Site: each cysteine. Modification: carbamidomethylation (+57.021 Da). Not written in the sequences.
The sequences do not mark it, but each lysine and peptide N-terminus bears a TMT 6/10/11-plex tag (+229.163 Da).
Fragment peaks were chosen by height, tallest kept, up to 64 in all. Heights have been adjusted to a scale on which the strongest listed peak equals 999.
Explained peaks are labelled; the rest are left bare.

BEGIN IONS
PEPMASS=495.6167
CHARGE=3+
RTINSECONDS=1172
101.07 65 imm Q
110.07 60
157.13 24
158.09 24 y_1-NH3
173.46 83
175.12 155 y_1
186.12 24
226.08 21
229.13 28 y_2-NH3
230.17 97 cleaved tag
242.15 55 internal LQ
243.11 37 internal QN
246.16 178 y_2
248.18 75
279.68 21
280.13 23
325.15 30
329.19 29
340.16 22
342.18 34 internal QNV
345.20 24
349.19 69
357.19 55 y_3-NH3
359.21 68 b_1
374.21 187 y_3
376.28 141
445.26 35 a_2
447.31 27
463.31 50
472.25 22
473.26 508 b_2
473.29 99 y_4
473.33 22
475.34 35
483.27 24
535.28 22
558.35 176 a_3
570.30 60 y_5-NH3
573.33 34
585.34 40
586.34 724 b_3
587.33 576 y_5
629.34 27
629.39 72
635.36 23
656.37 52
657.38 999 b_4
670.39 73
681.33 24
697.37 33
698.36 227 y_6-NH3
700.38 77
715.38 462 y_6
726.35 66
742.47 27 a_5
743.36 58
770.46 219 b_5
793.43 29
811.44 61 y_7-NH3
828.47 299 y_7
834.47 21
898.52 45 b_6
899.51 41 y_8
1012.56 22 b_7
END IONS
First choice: ENLALQNVQAR 99%
Mass error: -1.8 ppm; Explained intensity: 79%; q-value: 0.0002; Species: Homo sapiens

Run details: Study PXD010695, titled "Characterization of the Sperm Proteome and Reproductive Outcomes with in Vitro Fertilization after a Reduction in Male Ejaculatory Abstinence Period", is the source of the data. The sample was taken from Homo sapiens. Sample conditions: material: sperm from semen; clinical group: normal. Protein cleavage by trypsin. Measured on Orbitrap Fusion (HCD).